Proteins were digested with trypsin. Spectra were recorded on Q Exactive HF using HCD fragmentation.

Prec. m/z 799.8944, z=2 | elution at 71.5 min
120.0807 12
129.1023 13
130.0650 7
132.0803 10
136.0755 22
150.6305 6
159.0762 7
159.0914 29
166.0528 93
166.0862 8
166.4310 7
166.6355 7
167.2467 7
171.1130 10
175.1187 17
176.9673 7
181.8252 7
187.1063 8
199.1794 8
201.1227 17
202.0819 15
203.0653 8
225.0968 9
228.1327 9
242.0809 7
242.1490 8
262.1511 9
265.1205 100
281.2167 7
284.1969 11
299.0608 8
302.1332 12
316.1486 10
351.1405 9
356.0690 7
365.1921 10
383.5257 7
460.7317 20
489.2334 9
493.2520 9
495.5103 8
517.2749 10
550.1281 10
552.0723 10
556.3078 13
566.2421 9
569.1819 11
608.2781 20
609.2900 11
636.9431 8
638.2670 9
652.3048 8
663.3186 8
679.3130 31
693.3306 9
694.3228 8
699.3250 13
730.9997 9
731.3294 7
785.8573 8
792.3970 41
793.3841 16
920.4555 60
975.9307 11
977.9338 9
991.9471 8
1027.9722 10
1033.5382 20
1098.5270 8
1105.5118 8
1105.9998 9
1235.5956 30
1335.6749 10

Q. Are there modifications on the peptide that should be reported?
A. Yes, it is modified: oxidation on M14.

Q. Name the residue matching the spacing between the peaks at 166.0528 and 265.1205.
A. A difference of 99.0677 is observed; it matches valine (V), residue mass 99.0684.

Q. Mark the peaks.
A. 166.0528 -> y1+; 201.1227 -> y2-CH4SO+; 203.0653 -> int(SD); 228.1327 -> b2+; 242.1490 -> int(LQ); 265.1205 -> y2+; 302.1332 -> int(SDV); 316.1486 -> int(ISD); 365.1921 -> b3+; 460.7317 -> b8++; 493.2520 -> b4+; 517.2749 -> b9++; 566.2421 -> y5+; 608.2781 -> b5+; 679.3130 -> b6+; 792.3970 -> b7+; 920.4555 -> b8+; 1033.5382 -> b9+; 1235.5956 -> b11+

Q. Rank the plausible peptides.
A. VQHQDALQISDVVM(+15.99) - 0.99

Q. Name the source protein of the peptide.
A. Importin subunit beta-1 (KPNB1, Q14974), residues 595 to 608.

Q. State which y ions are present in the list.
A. y1, y2 and y5.